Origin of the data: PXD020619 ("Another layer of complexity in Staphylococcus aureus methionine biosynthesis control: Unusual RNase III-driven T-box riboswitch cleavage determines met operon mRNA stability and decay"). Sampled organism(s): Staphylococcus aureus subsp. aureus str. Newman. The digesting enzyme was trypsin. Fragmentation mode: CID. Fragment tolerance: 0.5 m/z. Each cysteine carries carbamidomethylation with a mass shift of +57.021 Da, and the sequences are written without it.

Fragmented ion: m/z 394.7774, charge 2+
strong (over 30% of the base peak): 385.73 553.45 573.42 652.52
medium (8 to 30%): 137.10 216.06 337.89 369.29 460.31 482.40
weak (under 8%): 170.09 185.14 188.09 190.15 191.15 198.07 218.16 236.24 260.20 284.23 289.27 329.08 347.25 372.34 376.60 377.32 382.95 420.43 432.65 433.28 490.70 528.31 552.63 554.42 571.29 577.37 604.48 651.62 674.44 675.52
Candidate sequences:
- K[Label:13C(6)15N(2)]VAIALR[Label:13C(6)15N(4)] - 0.99
Modifications: a heavy SILAC label on K1 and a heavy SILAC label on R7; Molecular formula: C23[13C]12H67N5[15N]6O8; Monoisotopic mass: 787.5399 Da; Intensity explained: 62%; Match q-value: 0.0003; Neutral mass: 787.540 Da
Annotation: 185.14 y1, 218.16 b2-H2O, 236.24 b2, 289.27 b3-H2O, 369.29 y3, 385.73 parent-H2O²⁺, 420.43 b4, 482.40 y4, 553.45 y5, 554.42 y5 13C, 604.48 b6, 652.52 y6